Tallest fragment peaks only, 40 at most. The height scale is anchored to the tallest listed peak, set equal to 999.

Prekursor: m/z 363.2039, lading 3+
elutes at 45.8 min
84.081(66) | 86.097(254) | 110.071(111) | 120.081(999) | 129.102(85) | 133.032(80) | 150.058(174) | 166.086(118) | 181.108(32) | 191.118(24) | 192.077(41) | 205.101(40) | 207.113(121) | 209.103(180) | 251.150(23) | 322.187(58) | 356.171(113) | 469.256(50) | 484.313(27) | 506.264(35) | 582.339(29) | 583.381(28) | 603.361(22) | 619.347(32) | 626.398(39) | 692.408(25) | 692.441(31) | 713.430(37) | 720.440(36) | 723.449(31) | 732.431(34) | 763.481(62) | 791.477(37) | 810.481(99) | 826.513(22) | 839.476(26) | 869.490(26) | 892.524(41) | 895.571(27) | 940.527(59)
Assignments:
150.06 → y1
506.26 → y4
619.35 → y5
732.43 → y6
869.49 → y7
940.53 → y8
356.17 → b3
469.26 → b4
582.34 → b5
839.48 → b7
191.12 → a2
181.11 → internal AH-CO
209.10 → internal AH
251.15 → internal HI
322.19 → internal AHI
484.31 → internal IIKE
84.08 → imm. K-NH3
86.10 → imm. L/I
110.07 → imm. H
120.08 → imm. F
Interpretation: FAHIIKEVM
Match probability: 0.99
Monoisotopic mass: 1086.5896 Da
Explained intensity: 70%
Protein match: AMP deaminase 2 (AMPD2, Q01433)
Protein's organism: Homo sapiens

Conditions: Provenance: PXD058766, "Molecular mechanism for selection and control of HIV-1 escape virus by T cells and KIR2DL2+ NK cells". The study's record names Homo sapiens and Human immunodeficiency virus 1. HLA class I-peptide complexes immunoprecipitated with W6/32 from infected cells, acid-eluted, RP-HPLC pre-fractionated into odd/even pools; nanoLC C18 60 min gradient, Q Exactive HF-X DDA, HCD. The sample: strain: CD4.221-C*12:02; material: B lymphoblastoid cells; treatment: HIV-1 NL4-3 PolV472A infection; genotype: virus Pol V472A mutant; time: 3 days post infection; extract: HLA class I peptides (W6/32 immunoprecipitation); fraction: even fraction pool. Peptides analyzed as is, no protease digest.